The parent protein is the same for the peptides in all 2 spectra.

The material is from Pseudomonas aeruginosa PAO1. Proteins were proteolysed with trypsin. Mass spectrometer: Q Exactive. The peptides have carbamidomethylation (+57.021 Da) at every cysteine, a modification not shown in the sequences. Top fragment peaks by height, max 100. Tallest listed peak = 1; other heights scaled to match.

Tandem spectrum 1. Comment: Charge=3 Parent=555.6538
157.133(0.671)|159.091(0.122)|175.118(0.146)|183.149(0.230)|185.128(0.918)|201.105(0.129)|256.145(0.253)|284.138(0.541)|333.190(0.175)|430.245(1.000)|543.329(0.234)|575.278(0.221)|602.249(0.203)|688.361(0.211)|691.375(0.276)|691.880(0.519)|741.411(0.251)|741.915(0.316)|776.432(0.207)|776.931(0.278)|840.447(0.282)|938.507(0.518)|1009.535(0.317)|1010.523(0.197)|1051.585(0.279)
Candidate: IAVSAIRNPAELPWK
Assignment confidence: 99%
Peaks accounted for: y2 at 333.190, y3 at 430.245, y4 at 543.329, y7 at 840.447, y12(2+) at 691.375, y14(2+) at 776.432, b2 at 185.128, a2 at 157.133, PW-28 internal at 256.145, PW internal at 284.138, immonium W at 159.091, y14(2+) isotope at 776.931

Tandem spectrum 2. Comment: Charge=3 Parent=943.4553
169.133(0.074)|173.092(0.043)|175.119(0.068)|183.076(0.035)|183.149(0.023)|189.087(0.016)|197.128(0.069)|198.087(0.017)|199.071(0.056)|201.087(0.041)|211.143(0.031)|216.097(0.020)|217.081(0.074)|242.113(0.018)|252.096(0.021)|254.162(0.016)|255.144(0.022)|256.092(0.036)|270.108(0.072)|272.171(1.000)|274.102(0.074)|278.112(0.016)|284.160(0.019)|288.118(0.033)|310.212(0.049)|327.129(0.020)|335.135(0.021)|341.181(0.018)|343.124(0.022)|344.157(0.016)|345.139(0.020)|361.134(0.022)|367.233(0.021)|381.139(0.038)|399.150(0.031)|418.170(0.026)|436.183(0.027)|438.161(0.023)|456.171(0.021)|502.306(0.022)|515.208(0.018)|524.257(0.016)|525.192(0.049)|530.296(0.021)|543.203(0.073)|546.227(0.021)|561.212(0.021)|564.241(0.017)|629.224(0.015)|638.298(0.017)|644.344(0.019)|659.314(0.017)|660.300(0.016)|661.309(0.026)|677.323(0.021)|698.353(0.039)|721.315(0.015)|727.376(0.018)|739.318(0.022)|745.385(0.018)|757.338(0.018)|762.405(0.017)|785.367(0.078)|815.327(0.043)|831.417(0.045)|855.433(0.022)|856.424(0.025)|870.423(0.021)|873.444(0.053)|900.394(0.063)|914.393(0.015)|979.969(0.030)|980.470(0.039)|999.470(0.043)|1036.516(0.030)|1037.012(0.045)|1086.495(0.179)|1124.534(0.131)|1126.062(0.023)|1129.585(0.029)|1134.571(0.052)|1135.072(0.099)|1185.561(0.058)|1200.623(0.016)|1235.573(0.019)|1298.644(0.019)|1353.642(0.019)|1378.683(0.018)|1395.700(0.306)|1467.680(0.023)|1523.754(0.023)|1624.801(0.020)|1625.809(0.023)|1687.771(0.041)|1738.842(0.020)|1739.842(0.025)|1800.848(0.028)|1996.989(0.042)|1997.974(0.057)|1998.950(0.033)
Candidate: EASEGSPVLGYNTQPLVSVDFNHDPR
Assignment confidence: 99%
Peaks accounted for: y1 at 175.119, y2 at 272.171, y4 at 524.257, y5 at 638.298, y6 at 785.367, y7 at 900.394, y8 at 999.470, y9 at 1086.495, y10 at 1185.561, y11 at 1298.644, y12 at 1395.700, y12(2+) at 698.353, y13 at 1523.754, y14 at 1624.801, y15 at 1738.842, y17(2+) at 979.969, y18(2+) at 1036.516, y20(2+) at 1134.571, b2 at 201.087, b3 at 288.118, b6 at 561.212, b8 at 757.338, b9 at 870.423, y2-18 at 254.162, y2-17 at 255.144, y12-17 at 1378.683, y20-17(2+) at 1126.062, b2-18 at 183.076, b3-18 at 270.108, b4-18 at 399.150, b5-18 at 456.171, b6-18 at 543.203, b8-18 at 739.318, a2 at 173.092, PV-28 internal at 169.133, PL-28 internal at 183.149, SE-28 internal at 189.087, PV internal at 197.128, NT-18 internal at 198.087, SE-18 internal at 199.071, PL internal at 211.143, NT internal at 216.097, SE internal at 217.081, GSP internal at 242.113, SEG-18 internal at 256.092, SEG internal at 274.102, YN internal at 278.112, SPV internal at 284.160, PVL internal at 310.212, GYN internal at 335.135, GSPV internal at 341.181, NTQ internal at 344.157, ASEG internal at 345.139, SEGS internal at 361.134, PVLG internal at 367.233, GYNT internal at 436.183, PVLGY internal at 530.296, y17(2+) isotope at 980.470, y18(2+) isotope at 1037.012, y20(2+) isotope at 1135.072, y14 isotope at 1625.809, y15 isotope at 1739.842

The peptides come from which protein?
Glyceraldehyde-3-phosphate dehydrogenase (gap, P27726).

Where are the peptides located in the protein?
IAVSAIRNPAELPWK (75-89), EASEGSPVLGYNTQPLVSVDFNHDPR (265-290).

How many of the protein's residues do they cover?
In residues: 41 of 334, or 12%.